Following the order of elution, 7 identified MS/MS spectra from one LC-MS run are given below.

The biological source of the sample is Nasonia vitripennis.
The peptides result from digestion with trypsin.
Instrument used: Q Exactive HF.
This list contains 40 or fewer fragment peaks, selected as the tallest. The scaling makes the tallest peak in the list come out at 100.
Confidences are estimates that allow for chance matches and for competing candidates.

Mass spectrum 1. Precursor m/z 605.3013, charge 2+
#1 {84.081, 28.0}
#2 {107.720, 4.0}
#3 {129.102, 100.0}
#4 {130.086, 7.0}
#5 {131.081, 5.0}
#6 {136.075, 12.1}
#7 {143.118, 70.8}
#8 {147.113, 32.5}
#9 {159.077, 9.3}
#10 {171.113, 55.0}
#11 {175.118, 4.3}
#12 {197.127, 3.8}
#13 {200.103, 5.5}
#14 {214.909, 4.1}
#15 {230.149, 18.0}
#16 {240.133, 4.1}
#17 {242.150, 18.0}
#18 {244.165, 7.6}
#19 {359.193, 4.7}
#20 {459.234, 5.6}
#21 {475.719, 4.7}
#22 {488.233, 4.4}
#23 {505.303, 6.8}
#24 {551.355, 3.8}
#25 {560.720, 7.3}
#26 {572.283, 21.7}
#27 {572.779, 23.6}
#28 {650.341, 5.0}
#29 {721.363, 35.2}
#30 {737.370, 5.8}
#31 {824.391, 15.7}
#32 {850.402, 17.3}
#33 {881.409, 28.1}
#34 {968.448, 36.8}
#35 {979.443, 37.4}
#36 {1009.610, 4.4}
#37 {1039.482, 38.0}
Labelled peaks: 147.113 y(1) +K | 650.341 y(6) | 737.370 y(7) +S | 824.391 y(8) +S | 881.409 y(9) +G | 968.448 y(10) +S | 1039.482 y(11) +A | 171.113 b(2) +AV | 242.150 b(3) +A | 129.102 y(1)-H2O | 130.086 y(1)-NH3 | 475.719 y(10)-H2O^2+ | 143.118 a(2) | 131.081 internal-AS-CO | 159.077 internal-AS | 84.081 immonium K-NH3
Candidate sequences:
  AVASGSSSSTEVK, probability 99%
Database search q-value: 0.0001 | Stretches of unproven order: A1-V2, S8-V12
Another precursor seems to contribute: TKEEPQASYR (2+), giving 175.118 y(1) | 230.149 b(2) | 359.193 b(3) | 488.233 b(4) | 721.363 y(6) | 850.402 y(7) | 979.443 y(8)

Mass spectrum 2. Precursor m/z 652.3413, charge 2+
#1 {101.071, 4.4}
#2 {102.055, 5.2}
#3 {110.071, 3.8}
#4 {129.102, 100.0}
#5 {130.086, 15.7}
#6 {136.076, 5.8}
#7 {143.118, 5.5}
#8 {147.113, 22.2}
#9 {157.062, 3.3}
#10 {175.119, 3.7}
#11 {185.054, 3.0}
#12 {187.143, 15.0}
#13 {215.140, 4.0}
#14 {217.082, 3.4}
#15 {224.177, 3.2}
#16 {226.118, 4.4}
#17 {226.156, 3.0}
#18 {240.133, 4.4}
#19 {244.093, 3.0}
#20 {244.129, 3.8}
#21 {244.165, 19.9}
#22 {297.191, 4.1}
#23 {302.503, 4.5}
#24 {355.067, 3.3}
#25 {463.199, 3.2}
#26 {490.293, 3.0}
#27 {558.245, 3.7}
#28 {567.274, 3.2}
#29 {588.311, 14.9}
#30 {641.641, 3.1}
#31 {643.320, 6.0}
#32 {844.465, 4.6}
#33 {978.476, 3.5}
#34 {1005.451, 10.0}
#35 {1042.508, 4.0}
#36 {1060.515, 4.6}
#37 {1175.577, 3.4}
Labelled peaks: 147.113 y(1) +K | 244.165 y(2) +P | 1175.577 y(11) | 244.129 b(2) +KD | 1060.515 b(10) | 129.102 y(1)-H2O | 130.086 y(1)-NH3 | 226.156 y(2)-H2O | 226.118 b(2)-H2O | 1042.508 b(10)-H2O
Candidate sequences:
  KDDTPVTTTTPK, probability 90%
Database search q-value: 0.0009 | Organism: Nasonia vitripennis | Stretches of unproven order: D3-T10

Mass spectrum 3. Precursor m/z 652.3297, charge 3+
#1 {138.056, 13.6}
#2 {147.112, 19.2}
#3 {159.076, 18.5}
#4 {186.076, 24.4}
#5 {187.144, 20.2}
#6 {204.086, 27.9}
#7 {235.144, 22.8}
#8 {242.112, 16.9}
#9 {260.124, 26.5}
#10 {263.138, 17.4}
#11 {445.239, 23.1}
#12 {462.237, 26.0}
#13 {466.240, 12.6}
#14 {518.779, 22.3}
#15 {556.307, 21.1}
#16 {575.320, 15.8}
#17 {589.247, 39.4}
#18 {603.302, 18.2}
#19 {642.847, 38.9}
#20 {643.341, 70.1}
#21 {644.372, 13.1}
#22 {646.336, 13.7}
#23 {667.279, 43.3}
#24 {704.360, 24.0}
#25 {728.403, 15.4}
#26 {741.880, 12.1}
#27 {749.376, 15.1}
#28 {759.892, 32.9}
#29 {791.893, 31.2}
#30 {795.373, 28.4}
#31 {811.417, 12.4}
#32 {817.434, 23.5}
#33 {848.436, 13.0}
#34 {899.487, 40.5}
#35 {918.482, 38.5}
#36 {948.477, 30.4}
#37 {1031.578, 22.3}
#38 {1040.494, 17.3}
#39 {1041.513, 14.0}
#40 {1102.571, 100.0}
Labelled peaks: 147.112 y(1) +K | 791.893 y(13)^2+ | 848.436 y(14)^2+ +I | 159.076 b(2) +TG | 260.124 b(3) +T | 518.779 b(10)^2+ | 1041.513 y(9)-CH4SO | 759.892 y(13)-CH4SO^2+ | 242.112 b(3)-H2O | 704.360 b(7)-H2O | 948.477 b(9)-NH3 | 646.336 parent-H2O^3+ | 462.237 internal-FKDA
Candidate sequences:
  TGTITTFKDAHNM(ox)KVM(ox)K, probability 90%
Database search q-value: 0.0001 | Organism: Nasonia vitripennis | Stretches of unproven order: T1-G2, T5-A10, H11-M16

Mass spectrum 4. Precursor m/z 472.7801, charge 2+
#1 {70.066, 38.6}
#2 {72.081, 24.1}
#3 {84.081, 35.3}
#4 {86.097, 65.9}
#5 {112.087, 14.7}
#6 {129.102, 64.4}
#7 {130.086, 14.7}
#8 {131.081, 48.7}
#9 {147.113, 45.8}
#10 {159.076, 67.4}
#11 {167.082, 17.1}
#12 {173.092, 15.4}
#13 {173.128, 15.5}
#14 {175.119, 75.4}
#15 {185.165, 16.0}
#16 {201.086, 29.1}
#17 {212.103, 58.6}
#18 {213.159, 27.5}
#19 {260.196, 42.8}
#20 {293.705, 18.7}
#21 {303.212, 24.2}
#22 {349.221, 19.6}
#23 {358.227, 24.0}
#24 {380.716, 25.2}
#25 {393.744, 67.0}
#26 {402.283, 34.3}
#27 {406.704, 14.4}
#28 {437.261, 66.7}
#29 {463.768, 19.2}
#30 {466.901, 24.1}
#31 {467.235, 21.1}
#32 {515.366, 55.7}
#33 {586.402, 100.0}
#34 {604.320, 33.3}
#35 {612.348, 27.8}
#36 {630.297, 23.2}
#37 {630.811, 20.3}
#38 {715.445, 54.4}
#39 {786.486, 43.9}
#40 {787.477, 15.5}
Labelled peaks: 175.119 y(1) +R | 303.212 y(2) +K | 402.283 y(3) +V | 515.366 y(4) +L | 586.402 y(5) +A | 293.705 y(5)^2+ | 715.445 y(6) +E | 358.227 y(6)^2+ | 786.486 y(7) +A | 393.744 y(7)^2+ | 437.261 y(8)^2+ +S | 159.076 b(2) +AS | 349.221 y(6)-H2O^2+ | 212.103 b(3)-H2O | 131.081 a(2) | 173.092 internal-AE-CO | 185.165 internal-LV-CO | 201.086 internal-AE | 213.159 internal-LV | 72.081 immonium V | 84.081 immonium K-NH3 | 86.097 immonium L/I | 112.087 immonium R-NH3
Candidate sequences:
  ASAEALVKR, probability 99%
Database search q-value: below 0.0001 | Organism: Nasonia vitripennis | Stretches of unproven order: none

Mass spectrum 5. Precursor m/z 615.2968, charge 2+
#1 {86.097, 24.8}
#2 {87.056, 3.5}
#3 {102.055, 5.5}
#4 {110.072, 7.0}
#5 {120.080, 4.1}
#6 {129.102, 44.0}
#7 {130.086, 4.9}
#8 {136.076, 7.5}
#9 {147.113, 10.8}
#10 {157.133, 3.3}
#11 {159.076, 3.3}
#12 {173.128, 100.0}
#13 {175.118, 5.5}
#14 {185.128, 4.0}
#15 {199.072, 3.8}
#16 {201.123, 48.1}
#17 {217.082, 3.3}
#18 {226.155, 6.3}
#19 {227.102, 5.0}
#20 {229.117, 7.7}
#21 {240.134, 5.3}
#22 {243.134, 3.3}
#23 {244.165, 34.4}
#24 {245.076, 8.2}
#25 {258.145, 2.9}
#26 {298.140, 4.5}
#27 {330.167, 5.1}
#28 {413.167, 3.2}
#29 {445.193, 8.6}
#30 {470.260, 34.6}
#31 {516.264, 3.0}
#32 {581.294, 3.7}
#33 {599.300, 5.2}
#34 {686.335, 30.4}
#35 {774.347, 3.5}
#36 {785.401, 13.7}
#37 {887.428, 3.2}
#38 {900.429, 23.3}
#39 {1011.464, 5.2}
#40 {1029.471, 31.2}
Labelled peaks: 147.113 y(1) +K | 244.165 y(2) +P | 470.260 y(4) +PE | 599.300 y(5) +E | 686.335 y(6) +S | 785.401 y(7) +V | 900.429 y(8) +D | 1029.471 y(9) +E | 201.123 b(2) +SL | 330.167 b(3) +E | 445.193 b(4) +D | 129.102 y(1)-H2O | 130.086 y(1)-NH3 | 226.155 y(2)-H2O | 581.294 y(5)-H2O | 1011.464 y(9)-H2O | 173.128 a(2) | 199.072 internal-SE-H2O | 217.082 internal-SE | 227.102 internal-EP | 243.134 internal-LE | 245.076 internal-ED | 86.097 immonium L/I | 102.055 immonium E
Candidate sequences:
  SLEDVSEPEPK, probability 99%
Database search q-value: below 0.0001 | Stretches of unproven order: S1-L2, P8-E9

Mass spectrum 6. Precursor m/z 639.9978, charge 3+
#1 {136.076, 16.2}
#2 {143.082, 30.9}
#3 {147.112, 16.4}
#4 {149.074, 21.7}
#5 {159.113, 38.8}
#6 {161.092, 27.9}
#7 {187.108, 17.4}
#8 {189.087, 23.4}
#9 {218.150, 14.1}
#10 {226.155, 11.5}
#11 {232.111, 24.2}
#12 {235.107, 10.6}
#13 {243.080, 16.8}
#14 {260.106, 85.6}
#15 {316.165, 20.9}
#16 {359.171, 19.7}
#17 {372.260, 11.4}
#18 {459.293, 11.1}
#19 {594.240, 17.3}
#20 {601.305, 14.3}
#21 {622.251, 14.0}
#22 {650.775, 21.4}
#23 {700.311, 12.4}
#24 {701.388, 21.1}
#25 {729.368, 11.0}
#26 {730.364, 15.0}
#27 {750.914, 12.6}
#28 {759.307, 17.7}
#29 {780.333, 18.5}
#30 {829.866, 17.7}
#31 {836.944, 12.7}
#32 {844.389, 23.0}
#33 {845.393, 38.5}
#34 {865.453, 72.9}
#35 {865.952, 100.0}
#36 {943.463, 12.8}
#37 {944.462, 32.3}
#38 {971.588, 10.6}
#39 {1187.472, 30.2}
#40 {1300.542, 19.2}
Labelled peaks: 147.112 y(1) +K | 372.260 y(3) +PK | 459.293 y(4) +S | 971.588 y(9) | 701.388 y(13)^2+ | 750.914 y(14)^2+ +V | 836.944 y(16)^2+ +GD | 865.453 y(17)^2+ +G | 189.087 b(2) +ST | 161.092 a(2) | 865.952 y(17)^2+ 13C
Candidate sequences:
  STGGDVTDDVAKDVVSPKK, probability 90%
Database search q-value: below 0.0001 | Organism: Nasonia vitripennis | Stretches of unproven order: S1-T2, G4-D5, T7-V10, A11-V15, P17-K18
Another precursor seems to contribute: FSVVDQGNASPR (2+), giving 235.107 b(2) | 601.305 y(6) | 729.368 y(7) | 844.389 y(8) | 943.463 y(9)

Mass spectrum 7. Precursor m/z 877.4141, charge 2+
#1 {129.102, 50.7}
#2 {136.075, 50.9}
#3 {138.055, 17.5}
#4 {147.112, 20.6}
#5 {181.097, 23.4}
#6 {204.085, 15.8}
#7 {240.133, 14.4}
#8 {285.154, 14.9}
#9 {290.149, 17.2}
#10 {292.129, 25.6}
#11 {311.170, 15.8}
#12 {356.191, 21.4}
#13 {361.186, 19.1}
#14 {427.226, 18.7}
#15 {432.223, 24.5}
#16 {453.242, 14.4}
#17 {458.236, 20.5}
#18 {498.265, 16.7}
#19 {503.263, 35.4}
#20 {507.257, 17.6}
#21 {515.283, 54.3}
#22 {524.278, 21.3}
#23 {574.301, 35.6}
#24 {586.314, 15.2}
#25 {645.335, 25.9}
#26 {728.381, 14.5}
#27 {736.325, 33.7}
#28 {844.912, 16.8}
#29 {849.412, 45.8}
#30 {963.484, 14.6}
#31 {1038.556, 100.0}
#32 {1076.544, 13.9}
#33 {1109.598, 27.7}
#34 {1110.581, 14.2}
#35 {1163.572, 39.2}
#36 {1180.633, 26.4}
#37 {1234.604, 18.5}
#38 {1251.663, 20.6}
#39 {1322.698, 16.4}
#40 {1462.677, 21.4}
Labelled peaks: 147.112 y(1) +K | 507.257 y(4) +SC(cam)I | 736.325 y(6) +ND | 849.412 y(7) +I | 1076.544 y(9) +NI | 1163.572 y(10) +S | 1234.604 y(11) +A | 1462.677 y(13) +NN | 292.129 b(2) +YQ | 129.102 y(1)-H2O | 136.075 immonium Y
Candidate sequences:
  YQNNASNIINDSC(cam)IK, probability 99%
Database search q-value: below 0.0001 | Stretches of unproven order: Y1-Q2, N7-I8, N10-D11, S12-I14
Another precursor seems to contribute: FAAAAAAAAPAAAAAAPAAEK (2+), giving 290.149 b(3) | 361.186 b(4) | 432.223 b(5) | 503.263 b(6) | 515.283 y(5) | 586.314 y(6) | 645.335 b(8) | 1038.556 y(12) | 1180.633 y(14) | 1251.663 y(15) | 1322.698 y(16)